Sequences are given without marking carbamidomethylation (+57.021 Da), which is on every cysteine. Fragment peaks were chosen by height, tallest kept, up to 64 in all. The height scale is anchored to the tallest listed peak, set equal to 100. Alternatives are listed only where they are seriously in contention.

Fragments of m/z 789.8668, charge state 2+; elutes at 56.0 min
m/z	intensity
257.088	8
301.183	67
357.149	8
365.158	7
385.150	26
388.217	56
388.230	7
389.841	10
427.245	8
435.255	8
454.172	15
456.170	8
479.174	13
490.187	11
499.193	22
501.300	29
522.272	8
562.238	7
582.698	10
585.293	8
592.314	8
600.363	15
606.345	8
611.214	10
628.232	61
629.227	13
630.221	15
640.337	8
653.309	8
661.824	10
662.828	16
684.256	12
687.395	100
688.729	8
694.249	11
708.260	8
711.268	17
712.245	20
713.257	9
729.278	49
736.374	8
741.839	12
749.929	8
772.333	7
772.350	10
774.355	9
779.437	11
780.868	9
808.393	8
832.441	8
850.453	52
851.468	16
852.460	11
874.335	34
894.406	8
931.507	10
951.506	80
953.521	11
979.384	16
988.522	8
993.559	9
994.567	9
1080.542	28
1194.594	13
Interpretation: CLQ(-17.03)NETYSVLSPGK
Confidence in the match: moderate
Runners-up: nothing close
Neutral mass: 1577.719 Da
Explained peaks:
257.088	8	?
301.183	67	y3
357.149	8	a3
365.158	7	?
385.150	26	b3
388.217	56	y4
388.230	7	?
389.841	10	?
427.245	8	?
435.255	8	?
454.172	15	?
456.170	8	internal Q(-17.03)NET
479.174	13	?
490.187	11	?
499.193	22	b4
501.300	29	y5
522.272	8	?
562.238	7	?
582.698	10	?
585.293	8	?
592.314	8	?
600.363	15	y6
606.345	8	?
611.214	10	b5-NH3
628.232	61	b5
629.227	13	?
630.221	15	?
640.337	8	?
653.309	8	y12^2
661.824	10	?
662.828	16	?
684.256	12	?
687.395	100	y7
688.729	8	?
694.249	11	?
708.260	8	?
711.268	17	b6-H2O
712.245	20	b6-NH3
713.257	9	?
729.278	49	b6
736.374	8	?
741.839	12	?
749.929	8	?
772.333	7	?
772.350	10	?
774.355	9	?
779.437	11	?
780.868	9	p-H2O^2
808.393	8	?
832.441	8	y8-H2O
850.453	52	y8
851.468	16	?
852.460	11	?
874.335	34	b7-H2O
894.406	8	?
931.507	10	?
951.506	80	y9
953.521	11	?
979.384	16	b8
988.522	8	?
993.559	9	?
994.567	9	?
1080.542	28	y10
1194.594	13	y11

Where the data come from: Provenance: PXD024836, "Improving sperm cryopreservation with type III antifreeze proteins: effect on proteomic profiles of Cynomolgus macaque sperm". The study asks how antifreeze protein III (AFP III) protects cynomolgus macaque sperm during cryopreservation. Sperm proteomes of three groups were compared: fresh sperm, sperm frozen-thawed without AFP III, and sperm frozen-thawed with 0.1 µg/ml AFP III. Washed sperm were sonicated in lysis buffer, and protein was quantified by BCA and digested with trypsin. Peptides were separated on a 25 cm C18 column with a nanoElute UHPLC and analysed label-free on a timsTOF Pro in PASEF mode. Experimental condition: organism: Macaca fascicularis; material: sperm. The protein sample was treated with trypsin for digestion. Measured on timsTOF Pro.